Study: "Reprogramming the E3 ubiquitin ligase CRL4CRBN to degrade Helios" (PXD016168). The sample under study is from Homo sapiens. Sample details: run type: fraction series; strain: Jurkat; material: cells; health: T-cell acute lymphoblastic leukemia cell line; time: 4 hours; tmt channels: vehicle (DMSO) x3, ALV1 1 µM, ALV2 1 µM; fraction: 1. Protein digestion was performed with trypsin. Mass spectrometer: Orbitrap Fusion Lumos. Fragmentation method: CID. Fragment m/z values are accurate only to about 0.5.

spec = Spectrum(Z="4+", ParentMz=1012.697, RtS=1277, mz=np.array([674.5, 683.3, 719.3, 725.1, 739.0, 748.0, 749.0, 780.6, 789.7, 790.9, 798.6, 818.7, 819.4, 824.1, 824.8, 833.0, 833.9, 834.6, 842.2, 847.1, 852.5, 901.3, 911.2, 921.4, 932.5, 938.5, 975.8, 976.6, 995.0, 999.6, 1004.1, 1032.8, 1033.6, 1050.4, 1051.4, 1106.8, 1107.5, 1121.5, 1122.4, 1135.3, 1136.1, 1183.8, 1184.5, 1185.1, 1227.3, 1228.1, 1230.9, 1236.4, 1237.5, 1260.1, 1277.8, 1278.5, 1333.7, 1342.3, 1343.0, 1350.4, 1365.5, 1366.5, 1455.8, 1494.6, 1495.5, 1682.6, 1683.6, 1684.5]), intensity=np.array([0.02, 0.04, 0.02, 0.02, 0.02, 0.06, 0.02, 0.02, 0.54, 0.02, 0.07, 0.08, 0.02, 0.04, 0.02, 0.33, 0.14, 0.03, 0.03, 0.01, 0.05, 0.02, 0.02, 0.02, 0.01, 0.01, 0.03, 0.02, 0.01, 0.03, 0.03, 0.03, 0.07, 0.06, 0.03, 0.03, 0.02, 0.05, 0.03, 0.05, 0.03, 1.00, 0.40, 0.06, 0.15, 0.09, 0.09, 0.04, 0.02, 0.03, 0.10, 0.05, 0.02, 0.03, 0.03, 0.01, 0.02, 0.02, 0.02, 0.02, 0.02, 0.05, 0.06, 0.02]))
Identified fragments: [(1183.8, "y20++"), (789.7, "y20+++"), (1227.3, "y21++"), (1277.8, "y22++"), (1342.3, "y23++"), (719.3, "b4"), (921.4, "b6"), (1050.4, "b7"), (1121.5, "b8"), (1236.4, "b9"), (1365.5, "b10"), (1682.6, "b13"), (1051.4, "b7 iso1"), (1122.4, "b8 iso1"), (1237.5, "b9 iso1"), (1366.5, "b10 iso1"), (1683.6, "b13 iso1")]
ID: [+229.1629]-NSC[+57.0215]QDSEADEETSPGFDEQEDGSSSQTANK[+229.1629]PSR - confident
Elemental formula: C155[13C]8H253N45[15N]2O71S; Share of listed intensity explained: 49%; Bond coverage: 9 of 32; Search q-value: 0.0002; From protein: Poly(ADP-ribose) glycohydrolase (PARG, Q86W56); Residues: 311-343; Order not shown by the fragments: N1-Q4, D5-S6, P14-R33